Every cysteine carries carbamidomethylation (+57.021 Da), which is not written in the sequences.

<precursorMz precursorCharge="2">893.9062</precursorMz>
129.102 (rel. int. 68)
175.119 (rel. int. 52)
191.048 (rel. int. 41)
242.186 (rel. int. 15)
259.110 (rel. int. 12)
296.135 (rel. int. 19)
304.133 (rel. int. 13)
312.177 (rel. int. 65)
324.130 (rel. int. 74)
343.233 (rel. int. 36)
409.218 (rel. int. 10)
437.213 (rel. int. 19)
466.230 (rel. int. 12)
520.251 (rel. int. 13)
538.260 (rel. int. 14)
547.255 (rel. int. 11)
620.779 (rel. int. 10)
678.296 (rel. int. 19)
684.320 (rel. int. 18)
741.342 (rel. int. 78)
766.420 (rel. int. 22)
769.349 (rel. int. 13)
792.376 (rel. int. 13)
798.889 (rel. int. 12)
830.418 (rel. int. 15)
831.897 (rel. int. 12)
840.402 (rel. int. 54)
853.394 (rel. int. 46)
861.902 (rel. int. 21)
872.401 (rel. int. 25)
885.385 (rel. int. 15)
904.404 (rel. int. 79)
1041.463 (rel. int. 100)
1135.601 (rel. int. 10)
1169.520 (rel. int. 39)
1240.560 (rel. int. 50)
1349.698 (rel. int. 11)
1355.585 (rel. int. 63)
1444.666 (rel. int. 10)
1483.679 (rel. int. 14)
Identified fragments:
175.119 y1 +R
312.177 y2 +H
684.320 y5 +GWE
741.342 y6 +G
904.404 y7 +Y
1041.463 y8 +H
1169.520 y9 +Q
1240.560 y10 +A
620.779 y10 2+
1355.585 y11 +D
678.296 y11 2+
1483.679 y12 +K
798.889 y13 2+ +L
191.048 b1 +(carb)-M(ox)
304.133 b2 +L
547.255 b4 +KD
861.902 parent-CH4SO 2+
885.385 parent-NH3 2+
242.186 int LK
Putative peptide: (carb)-M(ox)LKDAQHYGGWEHR (very high, 99%)
Precursor error: -1.5 ppm
Backbone bonds with an ion: 11 of 13
Neutral mass: 1785.798 Da

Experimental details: Sample: Homo sapiens. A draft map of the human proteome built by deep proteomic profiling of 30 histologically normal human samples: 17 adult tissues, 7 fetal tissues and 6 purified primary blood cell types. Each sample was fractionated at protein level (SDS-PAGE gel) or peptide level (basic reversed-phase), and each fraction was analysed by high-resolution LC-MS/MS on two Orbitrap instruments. Experimental condition: clinical group: histologically normal; time: adult; material: natural killer cells; extract: basic reversed-phase peptide fractionation; method: basic reversed-phase fractionation, LTQ Orbitrap Elite; fraction: 10. These are HCD spectra.